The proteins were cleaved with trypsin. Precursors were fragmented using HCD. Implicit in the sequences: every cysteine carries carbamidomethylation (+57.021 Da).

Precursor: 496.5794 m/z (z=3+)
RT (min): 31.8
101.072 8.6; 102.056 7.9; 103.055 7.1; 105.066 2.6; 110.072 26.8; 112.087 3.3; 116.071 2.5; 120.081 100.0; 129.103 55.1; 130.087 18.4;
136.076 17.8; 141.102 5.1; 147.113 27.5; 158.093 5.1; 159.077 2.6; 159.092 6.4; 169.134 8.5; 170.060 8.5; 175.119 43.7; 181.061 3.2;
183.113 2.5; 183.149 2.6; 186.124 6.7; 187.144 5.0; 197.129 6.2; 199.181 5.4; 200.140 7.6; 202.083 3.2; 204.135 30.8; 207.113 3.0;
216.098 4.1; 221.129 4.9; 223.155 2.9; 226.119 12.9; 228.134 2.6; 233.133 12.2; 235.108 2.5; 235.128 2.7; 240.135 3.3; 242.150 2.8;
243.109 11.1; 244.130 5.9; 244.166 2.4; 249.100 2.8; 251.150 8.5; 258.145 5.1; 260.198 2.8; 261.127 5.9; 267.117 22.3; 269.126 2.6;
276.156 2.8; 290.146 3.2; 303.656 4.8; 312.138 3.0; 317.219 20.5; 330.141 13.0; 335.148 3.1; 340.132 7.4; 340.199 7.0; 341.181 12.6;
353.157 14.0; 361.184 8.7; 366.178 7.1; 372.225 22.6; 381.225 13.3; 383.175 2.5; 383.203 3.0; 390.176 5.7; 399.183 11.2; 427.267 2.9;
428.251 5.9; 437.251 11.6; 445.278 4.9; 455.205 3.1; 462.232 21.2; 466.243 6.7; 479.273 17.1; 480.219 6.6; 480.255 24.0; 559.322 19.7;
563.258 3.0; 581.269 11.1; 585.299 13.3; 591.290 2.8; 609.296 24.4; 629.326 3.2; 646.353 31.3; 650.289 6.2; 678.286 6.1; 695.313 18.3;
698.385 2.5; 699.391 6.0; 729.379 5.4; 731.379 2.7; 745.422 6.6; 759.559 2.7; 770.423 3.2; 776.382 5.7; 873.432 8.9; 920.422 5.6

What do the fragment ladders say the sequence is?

The precursor has m/z 496.5794 and charge 3+, which gives a neutral mass of 1486.716 Da.

y series read C-terminus first; origin at water plus a proton (19.018):
y1 147.113: +128.095 = K
y2 204.135: +57.022 = G
y3 317.219: +113.084 = L/I
y4 445.278: +128.059 = Q
y5 559.322: +114.044 = N
y6 646.353: +87.031 = S
Whole peptide (MH+) minus the last y ion: 841.37 = an unresolved gap

b fragments, read from the N-terminus, starting with one proton (1.007):
b2 216.098: +215.091 = a gap, perhaps N + T, or Q + S
b3 353.157: +137.059 = H
b4 466.243: +113.086 = L/I
b5 581.269: +115.026 = D
b6 695.313: +114.044 = N

Joining the ladders at b 695.313 and y 646.353: 147.06 = F

Together the steps give {215.091}HLDNFSNQLGK, with each open stretch written as its mass. Leu and Ile weigh the same, so both are written L.

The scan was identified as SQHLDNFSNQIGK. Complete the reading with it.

Gap 215.091 -> SQ (215.091)
Total: 1486.716 Da calculated, 1486.716 Da from the precursor.

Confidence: almost certain
Ions assigned: imm. Q 101.072; imm. H 110.072; imm. F 120.081; y1-H2O 129.103; y1-NH3 130.087; y1 147.113; y2-H2O 186.124; y2 204.135; b2 216.098; y3 317.219; SNQ internal 330.141; b3-H2O 335.148; b3 353.157; HLD internal 366.178; y4-H2O 427.267; y4-NH3 428.251; y4 445.278; b4 466.243; HLDN internal 480.219; y5 559.322; b5-H2O 563.258; b5 581.269; y6-NH3 629.326; y6 646.353; b6-NH3 678.286; b6 695.313